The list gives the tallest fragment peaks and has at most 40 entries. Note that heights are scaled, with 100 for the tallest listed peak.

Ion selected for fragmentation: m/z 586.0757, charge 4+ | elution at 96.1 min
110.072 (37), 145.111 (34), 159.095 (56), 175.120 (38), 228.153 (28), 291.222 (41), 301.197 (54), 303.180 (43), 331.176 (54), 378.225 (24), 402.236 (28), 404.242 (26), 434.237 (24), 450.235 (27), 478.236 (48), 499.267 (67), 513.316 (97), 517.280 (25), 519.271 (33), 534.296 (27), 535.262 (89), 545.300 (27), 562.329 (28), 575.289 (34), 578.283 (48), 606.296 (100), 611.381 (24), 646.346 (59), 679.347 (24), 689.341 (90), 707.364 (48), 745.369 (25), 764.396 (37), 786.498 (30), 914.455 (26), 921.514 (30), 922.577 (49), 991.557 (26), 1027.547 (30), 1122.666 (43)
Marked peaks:
- 175.12: y1 +R
- 513.32: y5
- 922.58: y7 +HK(itraq4)
- 1122.67: y9 +TV
- 611.38: y10 2+ +V
- 331.18: b2 +(itraq4)-GE
- 478.24: b3 +F
- 535.26: b4 +G
- 606.30: b5 +A
- 689.34: b6-H2O
- 303.18: a2
- 110.07: immonium H
- 159.10: immonium W
- 145.11: intact tag
Assignment: (itraq4)-GEFGATWVQVTVHK(itraq4)PAAVR
Confidence: 0.99
Other possibilities: none found
PTMs: an iTRAQ 4-plex tag on the N-terminus and an iTRAQ 4-plex tag on K14 | Molecular formula: C102[13C]6H169N29[15N]2O27 | Calculated mass: 2340.2946 Da | Bonds covered: 9 of 18 | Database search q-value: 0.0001 | From protein: 7,8-dihydroneopterin aldolase (folB, A0A2W1K1Y9) | Position in protein: 85-103 | Species: Acidithiobacillus ferrooxidans | Residues whose order the peaks leave open: G1-E2, T6-Q9, T11-V12, H13-K14, P15-V18

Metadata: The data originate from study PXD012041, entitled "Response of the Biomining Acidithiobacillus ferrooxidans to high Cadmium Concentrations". Species of origin: Acidithiobacillus ferrooxidans ATCC 53993. Recorded for this sample: strain: ATCC 53993; material: cells; itraq mix: control (114), adapted to 100 mM CdSO4 (115), 60 min shock in 75 mM CdSO4 (116). The peptides come from proteins digested with trypsin. MS/MS acquired on TripleTOF 5600.